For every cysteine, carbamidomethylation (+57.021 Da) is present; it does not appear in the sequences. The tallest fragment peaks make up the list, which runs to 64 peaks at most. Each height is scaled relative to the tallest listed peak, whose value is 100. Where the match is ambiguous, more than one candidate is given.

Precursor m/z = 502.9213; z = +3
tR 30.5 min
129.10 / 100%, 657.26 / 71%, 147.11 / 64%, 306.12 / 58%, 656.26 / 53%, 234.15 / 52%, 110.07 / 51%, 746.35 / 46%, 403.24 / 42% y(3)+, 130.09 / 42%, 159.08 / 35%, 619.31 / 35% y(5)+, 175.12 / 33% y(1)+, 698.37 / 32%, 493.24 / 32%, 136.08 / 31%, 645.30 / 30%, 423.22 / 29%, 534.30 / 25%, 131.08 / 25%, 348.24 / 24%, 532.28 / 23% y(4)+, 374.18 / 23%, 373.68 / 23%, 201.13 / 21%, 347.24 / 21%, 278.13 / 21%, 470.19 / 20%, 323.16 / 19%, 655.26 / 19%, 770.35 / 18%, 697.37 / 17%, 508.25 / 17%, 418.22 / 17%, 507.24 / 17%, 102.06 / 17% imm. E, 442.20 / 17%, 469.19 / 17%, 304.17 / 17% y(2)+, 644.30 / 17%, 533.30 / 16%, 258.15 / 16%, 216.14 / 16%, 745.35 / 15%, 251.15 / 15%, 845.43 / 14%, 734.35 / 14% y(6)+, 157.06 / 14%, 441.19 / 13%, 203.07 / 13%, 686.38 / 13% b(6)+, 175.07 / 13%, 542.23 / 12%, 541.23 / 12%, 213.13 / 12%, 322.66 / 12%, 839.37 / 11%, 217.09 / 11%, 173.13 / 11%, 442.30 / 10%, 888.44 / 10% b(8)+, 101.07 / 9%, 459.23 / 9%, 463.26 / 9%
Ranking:
  KITVEDSDSEVER | 0.90
Calculated monoisotopic mass: 1505.7209 Da; Intensity explained: 13%; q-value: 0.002; From protein: Phosphoenolpyruvate-protein phosphotransferase (ptsP, A0A5F0N0H4); Species: Carnobacterium divergens; Residues the ladder does not order: K1-D6

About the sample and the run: Sample conditions: material: bacterial cells; medium: meat simulation medium; time: exponential growth phase. Digestion protease: trypsin. The measurements used Q Exactive HF-X as the mass spectrometer and HCD for fragmentation.